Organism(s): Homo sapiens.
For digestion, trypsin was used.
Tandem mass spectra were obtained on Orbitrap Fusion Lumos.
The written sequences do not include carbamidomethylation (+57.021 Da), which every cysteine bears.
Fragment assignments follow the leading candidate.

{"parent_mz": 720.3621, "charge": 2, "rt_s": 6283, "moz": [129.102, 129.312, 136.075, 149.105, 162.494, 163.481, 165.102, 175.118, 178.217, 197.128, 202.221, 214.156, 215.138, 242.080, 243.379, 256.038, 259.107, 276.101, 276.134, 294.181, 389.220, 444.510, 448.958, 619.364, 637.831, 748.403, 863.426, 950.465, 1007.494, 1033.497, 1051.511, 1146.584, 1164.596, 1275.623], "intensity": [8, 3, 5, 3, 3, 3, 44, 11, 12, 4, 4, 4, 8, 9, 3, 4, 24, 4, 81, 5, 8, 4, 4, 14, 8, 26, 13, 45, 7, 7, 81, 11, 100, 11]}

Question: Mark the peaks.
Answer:
  175.118 y1
  197.128 internal LT-H2O
  215.138 internal LT
  259.107 b2-NH3
  276.134 b2
  389.220 b3
  619.364 y5
  637.831 y11-H2O 2+
  748.403 y6
  863.426 y7
  950.465 y8
  1033.497 y9-H2O
  1051.511 y9
  1146.584 y10-H2O
  1164.596 y10
  1275.623 y11-NH3

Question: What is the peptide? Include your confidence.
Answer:
* FQLTSDEMSLLR: 99%

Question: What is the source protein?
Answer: Conserved oligomeric Golgi complex subunit 6 (COG6, Q9Y2V7), residues 160 to 171.

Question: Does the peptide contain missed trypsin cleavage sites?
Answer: The peptide contains none.